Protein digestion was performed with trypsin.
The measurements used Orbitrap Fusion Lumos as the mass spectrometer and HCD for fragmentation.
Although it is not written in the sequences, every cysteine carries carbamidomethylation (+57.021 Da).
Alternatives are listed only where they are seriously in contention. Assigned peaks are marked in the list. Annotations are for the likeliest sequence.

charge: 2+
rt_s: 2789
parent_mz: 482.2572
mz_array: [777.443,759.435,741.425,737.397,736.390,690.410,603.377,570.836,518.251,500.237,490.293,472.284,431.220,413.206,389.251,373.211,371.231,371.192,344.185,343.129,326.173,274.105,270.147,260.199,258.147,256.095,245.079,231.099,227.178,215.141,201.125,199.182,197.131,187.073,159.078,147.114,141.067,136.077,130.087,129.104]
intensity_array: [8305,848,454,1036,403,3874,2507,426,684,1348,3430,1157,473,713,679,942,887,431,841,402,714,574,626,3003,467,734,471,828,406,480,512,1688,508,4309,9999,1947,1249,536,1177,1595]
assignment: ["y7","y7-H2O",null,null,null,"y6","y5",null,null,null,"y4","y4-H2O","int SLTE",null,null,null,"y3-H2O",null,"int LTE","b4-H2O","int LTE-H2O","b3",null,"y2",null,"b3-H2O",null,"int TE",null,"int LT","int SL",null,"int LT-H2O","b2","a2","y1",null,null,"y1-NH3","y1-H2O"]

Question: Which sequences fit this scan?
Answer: DASSLTELK - 0.99

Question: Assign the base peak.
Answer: The ion at m/z 159.078 is a2, corresponding to the first 2 residues (DA), charge 1+, minus CO.